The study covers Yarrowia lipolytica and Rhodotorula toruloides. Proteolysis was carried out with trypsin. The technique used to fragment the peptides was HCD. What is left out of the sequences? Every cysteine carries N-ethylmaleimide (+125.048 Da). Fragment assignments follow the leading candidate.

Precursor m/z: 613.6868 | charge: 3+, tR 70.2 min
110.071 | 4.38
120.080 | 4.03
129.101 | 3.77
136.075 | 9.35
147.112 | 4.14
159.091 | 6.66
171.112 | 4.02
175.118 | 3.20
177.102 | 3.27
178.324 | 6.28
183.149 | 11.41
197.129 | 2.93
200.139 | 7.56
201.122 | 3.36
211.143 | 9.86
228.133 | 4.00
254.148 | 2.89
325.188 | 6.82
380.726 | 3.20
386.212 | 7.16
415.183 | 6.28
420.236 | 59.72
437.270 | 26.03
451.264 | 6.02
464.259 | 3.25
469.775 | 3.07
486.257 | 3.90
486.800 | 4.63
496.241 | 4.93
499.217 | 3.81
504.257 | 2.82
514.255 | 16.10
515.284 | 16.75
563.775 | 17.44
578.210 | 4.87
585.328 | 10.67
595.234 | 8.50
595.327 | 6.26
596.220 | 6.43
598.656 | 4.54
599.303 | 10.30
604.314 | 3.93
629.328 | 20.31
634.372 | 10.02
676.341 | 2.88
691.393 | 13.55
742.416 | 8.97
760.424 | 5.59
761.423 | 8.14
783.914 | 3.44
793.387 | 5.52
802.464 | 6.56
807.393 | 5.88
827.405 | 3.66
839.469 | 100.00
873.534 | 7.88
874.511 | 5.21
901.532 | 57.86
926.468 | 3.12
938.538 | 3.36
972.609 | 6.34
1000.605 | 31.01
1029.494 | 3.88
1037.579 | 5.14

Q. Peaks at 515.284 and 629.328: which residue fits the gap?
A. The interval measures 114.044 and matches asparagine (N), residue mass 114.043.

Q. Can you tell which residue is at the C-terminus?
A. Lysine [K].

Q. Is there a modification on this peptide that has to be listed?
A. No modifications to list.

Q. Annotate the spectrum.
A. [(147.112, "y1"), (515.284, "y5"), (629.328, "y6"), (742.416, "y7"), (839.469, "y8"), (420.236, "y8++"), (938.538, "y9"), (469.775, "y9++"), (464.259, "b4"), (634.372, "b6"), (691.393, "b7"), (901.532, "b9"), (451.264, "b9++"), (1000.605, "b10"), (129.101, "y1-H2O"), (504.257, "b5-NH3"), (386.212, "b8-NH3++"), (873.534, "a9"), (972.609, "a10"), (171.112, "int(GL)"), (183.149, "int(PL-CO)"), (197.129, "int(VP)"), (211.143, "int(PL)"), (325.188, "int(PLN)"), (110.071, "Imm-H")]

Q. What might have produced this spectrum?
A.
#1 VNIHGLGPLVPLNPAAEK 0.99

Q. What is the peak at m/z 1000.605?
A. m/z 1000.605, ion b10, the first 10 residues (VNIHGLGPLV), charge 1+.

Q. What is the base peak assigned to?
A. You are looking at y8 at m/z 839.469, which corresponds to the last 8 residues (PLNPAAEK), charge 1+.